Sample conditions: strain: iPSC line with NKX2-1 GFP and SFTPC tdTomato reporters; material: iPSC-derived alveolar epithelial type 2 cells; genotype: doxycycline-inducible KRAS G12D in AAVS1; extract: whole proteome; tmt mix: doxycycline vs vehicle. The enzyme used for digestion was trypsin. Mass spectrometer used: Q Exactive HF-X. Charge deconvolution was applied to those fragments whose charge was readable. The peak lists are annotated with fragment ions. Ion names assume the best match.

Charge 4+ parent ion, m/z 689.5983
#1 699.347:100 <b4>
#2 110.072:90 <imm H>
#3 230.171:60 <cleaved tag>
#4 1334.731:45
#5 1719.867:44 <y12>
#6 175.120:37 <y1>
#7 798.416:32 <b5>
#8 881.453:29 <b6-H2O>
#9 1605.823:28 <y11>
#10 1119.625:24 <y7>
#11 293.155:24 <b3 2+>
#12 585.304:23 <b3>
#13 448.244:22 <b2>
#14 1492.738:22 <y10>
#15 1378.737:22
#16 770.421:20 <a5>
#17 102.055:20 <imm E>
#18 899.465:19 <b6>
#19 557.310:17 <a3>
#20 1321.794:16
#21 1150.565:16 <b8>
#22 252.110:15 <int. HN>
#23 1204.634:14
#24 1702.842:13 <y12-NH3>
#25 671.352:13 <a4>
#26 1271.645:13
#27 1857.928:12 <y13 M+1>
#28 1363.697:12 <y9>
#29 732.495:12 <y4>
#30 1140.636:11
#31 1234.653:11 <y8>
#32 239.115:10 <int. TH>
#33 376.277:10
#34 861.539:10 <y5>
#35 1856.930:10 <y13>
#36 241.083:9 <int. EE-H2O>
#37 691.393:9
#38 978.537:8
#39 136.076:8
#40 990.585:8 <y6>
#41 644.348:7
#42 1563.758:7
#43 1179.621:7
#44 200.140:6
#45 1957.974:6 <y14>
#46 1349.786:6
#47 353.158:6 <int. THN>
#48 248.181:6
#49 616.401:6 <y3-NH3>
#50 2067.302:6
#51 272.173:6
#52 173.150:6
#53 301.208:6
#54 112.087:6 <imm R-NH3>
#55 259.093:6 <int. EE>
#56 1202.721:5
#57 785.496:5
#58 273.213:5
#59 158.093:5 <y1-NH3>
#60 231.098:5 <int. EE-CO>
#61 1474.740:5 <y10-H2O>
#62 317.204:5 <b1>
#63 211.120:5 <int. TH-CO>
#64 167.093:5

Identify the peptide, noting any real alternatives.
[TMT6plex]-SMHNVTHNLEEDEEEVTK[TMT6plex]R
Estimated probability: 0.99
Next best: none

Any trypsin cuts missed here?
The peptide has 1, after K18.

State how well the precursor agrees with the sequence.
m/z calculated: 689.5985. Resulting error: -0.3 ppm.

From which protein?
Protein FAM83B (FAM83B, Q5T0W9), residues 709 to 727.

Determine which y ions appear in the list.
y1, y4, y5, y6, y7, y8, y9, y10, y11, y12, y13 and y14.